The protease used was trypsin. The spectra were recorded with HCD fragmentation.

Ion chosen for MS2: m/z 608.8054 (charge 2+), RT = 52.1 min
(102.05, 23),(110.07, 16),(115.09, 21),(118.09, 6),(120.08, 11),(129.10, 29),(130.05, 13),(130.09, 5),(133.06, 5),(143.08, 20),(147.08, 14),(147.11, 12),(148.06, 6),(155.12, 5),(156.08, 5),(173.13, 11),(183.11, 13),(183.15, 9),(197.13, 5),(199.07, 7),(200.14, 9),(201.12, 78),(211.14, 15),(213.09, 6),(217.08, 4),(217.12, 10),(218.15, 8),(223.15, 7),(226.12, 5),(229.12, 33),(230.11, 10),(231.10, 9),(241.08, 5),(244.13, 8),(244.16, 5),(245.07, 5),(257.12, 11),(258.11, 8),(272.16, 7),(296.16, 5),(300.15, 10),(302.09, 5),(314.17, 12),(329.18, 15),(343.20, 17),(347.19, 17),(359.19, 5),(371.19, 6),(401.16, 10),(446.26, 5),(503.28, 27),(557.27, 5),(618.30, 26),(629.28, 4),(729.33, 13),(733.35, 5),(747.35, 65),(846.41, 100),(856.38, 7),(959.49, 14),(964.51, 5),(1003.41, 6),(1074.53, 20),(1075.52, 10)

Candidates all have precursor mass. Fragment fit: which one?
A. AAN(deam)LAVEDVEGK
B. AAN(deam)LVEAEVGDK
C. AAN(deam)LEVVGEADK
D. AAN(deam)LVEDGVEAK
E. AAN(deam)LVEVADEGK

Chosen: D (AAN(deam)LVEDGVEAK). A count of matched b and y ions gives 7 for A, 9 for B, 9 for C, 13 for D and 9 for E.

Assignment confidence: high
Ion assignments: 846.41 = y8; 201.12 = y2-NH3; 747.35 = y7; 229.12 = internal N(deam)L; 129.10 = y1-H2O; 503.28 = y5; 618.30 = y6; 102.05 = immonium E; 115.09 = a2; 143.08 = b2; 1074.53 = y10; 343.20 = a4; 347.19 = y3; 329.18 = y3-H2O; 959.49 = y9; 729.33 = y7-H2O; 147.11 = y1; 300.15 = internal AN(deam)L; 230.11 = a3; 401.16 = internal VEDG; 200.14 = y2-H2O; 258.11 = b3; 218.15 = y2; 371.19 = b4; 130.09 = y1-NH3; 245.07 = internal ED; 241.08 = b3-NH3; 446.26 = y4; 302.09 = internal EDG; 217.08 = internal ED-CO